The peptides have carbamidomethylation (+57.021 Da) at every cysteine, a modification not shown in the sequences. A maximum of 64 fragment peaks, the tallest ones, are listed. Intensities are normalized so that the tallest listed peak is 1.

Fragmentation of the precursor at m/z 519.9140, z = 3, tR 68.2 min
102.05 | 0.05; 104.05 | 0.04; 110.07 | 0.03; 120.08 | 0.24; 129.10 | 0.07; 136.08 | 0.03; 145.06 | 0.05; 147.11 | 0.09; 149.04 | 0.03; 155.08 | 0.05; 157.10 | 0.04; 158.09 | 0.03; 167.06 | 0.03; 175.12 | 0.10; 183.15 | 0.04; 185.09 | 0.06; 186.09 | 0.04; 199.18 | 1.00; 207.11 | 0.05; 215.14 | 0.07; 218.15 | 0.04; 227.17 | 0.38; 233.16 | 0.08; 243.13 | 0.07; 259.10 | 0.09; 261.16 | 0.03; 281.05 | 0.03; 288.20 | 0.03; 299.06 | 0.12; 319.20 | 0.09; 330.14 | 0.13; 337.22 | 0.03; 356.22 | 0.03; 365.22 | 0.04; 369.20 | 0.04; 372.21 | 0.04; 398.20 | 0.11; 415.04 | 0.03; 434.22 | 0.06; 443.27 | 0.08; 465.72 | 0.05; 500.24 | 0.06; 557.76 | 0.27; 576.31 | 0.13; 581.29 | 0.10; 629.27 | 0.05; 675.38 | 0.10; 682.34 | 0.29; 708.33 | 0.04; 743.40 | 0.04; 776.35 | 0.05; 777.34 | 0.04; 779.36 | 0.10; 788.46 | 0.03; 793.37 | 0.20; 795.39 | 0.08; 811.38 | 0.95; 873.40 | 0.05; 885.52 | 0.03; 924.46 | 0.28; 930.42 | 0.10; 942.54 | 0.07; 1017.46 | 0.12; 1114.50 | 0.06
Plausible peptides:
1) SGNALPSGPFEMGHR isolated at M+1 | probable, 90%
Mods: none
Chemical formula: C66H101N21O21S
Monoisotopic mass: 1555.7202 Da
Matched intensity: 22%
Backbone bonds with an ion: 11 of 14
Measured neutral mass: 1556.720 Da (M+1 peak)
Fragment ions:
102.05 | 0.05 (immonium E); 104.05 | 0.04 (immonium M); 110.07 | 0.03 (immonium H); 120.08 | 0.24 (immonium F); 129.10 | 0.07 (?); 136.08 | 0.03 (?); 145.06 | 0.05 (b2); 147.11 | 0.09 (?); 149.04 | 0.03 (?); 155.08 | 0.05 (?); 157.10 | 0.04 (?); 158.09 | 0.03 (y1-NH3); 167.06 | 0.03 (?); 175.12 | 0.10 (y1); 183.15 | 0.04 (?); 185.09 | 0.06 (?); 186.09 | 0.04 (?); 199.18 | 1.00 (?); 207.11 | 0.05 (?); 215.14 | 0.07 (?); 218.15 | 0.04 (?); 227.17 | 0.38 (?); 233.16 | 0.08 (?); 243.13 | 0.07 (?); 259.10 | 0.09 (b3); 261.16 | 0.03 (?); 281.05 | 0.03 (?); 288.20 | 0.03 (?); 299.06 | 0.12 (?); 319.20 | 0.09 (?); 330.14 | 0.13 (b4); 337.22 | 0.03 (?); 356.22 | 0.03 (?); 365.22 | 0.04 (?); 369.20 | 0.04 (y3); 372.21 | 0.04 (?); 398.20 | 0.11 (?); 415.04 | 0.03 (?); 434.22 | 0.06 (?); 443.27 | 0.08 (?); 465.72 | 0.05 (y8++); 500.24 | 0.06 (y4); 557.76 | 0.27 (y10++); 576.31 | 0.13 (?); 581.29 | 0.10 (?); 629.27 | 0.05 (?); 675.38 | 0.10 (?); 682.34 | 0.29 (?); 708.33 | 0.04 (?); 743.40 | 0.04 (?); 776.35 | 0.05 (y6); 777.34 | 0.04 (?); 779.36 | 0.10 (?); 788.46 | 0.03 (?); 793.37 | 0.20 (?); 795.39 | 0.08 (?); 811.38 | 0.95 (?); 873.40 | 0.05 (y7); 885.52 | 0.03 (?); 924.46 | 0.28 (?); 930.42 | 0.10 (y8); 942.54 | 0.07 (?); 1017.46 | 0.12 (y9); 1114.50 | 0.06 (y10)
Another precursor seems to contribute: LLETFDTAK [z=2] - y1 at 147.11, y2 at 218.15, b2 at 227.17, y3 at 319.20, b3 at 356.22, y4 at 434.22, y5 at 581.29, y6 at 682.34, y7 at 811.38, y8 at 924.46

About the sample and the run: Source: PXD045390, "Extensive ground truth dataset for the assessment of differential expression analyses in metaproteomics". The digest was prepared with trypsin. Instrument: Orbitrap Exploris 480, HCD.